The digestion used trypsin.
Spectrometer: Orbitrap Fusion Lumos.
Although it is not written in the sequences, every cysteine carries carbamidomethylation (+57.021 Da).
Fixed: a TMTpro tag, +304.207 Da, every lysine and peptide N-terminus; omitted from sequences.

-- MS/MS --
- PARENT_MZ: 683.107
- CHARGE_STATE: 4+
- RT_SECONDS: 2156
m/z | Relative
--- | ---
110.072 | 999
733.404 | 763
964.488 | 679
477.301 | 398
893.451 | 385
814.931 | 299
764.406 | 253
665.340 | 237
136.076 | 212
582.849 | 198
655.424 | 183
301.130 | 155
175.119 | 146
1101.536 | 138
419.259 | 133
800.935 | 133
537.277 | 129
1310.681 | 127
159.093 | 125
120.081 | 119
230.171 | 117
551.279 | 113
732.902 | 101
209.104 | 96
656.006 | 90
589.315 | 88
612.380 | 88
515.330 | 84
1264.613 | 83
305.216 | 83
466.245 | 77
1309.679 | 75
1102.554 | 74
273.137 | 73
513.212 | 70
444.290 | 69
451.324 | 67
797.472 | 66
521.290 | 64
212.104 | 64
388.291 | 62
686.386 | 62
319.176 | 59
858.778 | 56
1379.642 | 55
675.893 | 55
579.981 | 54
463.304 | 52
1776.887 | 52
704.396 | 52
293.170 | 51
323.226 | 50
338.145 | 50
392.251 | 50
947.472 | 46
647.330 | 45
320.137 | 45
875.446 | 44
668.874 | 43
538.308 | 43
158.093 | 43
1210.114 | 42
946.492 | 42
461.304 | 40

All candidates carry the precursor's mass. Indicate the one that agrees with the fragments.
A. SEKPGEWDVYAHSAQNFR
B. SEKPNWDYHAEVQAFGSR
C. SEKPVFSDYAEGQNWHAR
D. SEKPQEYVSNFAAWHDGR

Candidate B: SEKPNWDYHAEVQAFGSR. Matches (b and y ions) = 4 for A, 21 for B, 4 for C and 4 for D.

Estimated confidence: 99%
Fragment annotation:
ion	m/z
imm H	110.07
imm F	120.08
imm Y	136.08
y1-17	158.09
imm W	159.09
y1	175.12
HA internal	209.10
PN internal	212.10
NW-28 internal	273.14
NW internal	301.13
tag ion	305.22
y3	319.18
HAE-18 internal	320.14
HAE internal	338.15
b1	392.25
y4	466.25
b3(2+)	477.30
PNWD internal	513.21
b2	521.29
y5	537.28
y10(2+)	551.28
b5(2+)	582.85
b9(3+)	589.32
y6-18	647.33
b11(3+)	656.01
y6	665.34
b6(2+)	675.89
b7(2+)	733.40
y7	764.41
b8(2+)	814.93
y8-18	875.45
y8	893.45
y9-18	946.49
y9-17	947.47
y9	964.49
y10	1101.54
y11	1264.61
y12	1379.64